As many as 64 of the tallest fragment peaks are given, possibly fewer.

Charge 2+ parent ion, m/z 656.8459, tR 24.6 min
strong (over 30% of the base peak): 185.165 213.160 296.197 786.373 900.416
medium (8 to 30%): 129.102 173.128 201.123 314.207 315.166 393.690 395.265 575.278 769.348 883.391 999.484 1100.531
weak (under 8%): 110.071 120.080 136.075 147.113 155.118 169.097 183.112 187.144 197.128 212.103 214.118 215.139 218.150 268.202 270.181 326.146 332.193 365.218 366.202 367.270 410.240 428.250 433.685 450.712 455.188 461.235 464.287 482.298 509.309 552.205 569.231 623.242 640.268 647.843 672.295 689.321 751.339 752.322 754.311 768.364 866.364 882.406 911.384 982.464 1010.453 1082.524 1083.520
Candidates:
1) VLTVNPNNENAK (confident, 99%)
Precursor mass error: -0.8 ppm
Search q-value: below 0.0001
Neutral mass: 1311.677 Da
Interpreted peaks: y1 147.113 | y2 218.150 | y3 332.193 | y4 461.235 | y5 575.278 | y6 689.321 | y7 786.373 | y7^2 393.690 | y8 900.416 | y8^2 450.712 | y9 999.484 | y10 1100.531 | b2 213.160 | b3 314.207 | y1-H2O 129.102 | y2-NH3 201.123 | y3-NH3 315.166 | y6-NH3 672.295 | y7-H2O 768.364 | y7-NH3 769.348 | y8-H2O 882.406 | y8-NH3 883.391 | y9-NH3 982.464 | y10-H2O 1082.524 | b3-H2O 296.197 | b4-H2O 395.265 | b5-H2O 509.309 | a2 185.165 | precursor-H2O^2 647.843 | internal-LT-CO 187.144 | internal-LT-H2O 197.128 | internal-NP 212.103 | internal-VN 214.118 | internal-LT 215.139 | internal-NPN 326.146 | internal-LTVN 428.250 | internal-PNNE 455.188 | internal-PNNEN 569.231 | internal-PNNENA 640.268

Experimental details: Sample organism: Prevotella intermedia ATCC 25611 = DSM 20706. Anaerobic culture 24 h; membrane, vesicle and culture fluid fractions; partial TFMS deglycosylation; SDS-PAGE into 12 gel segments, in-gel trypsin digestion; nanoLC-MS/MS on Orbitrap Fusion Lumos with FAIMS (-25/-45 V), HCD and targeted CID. Sample conditions: strain: ATCC 25611; medium: brain-heart infusion and tryptic soy broth with hemin, vitamin K and cysteine; time: 24 h growth. Proteins were subjected to digestion with trypsin. Recorded on Orbitrap Fusion Lumos.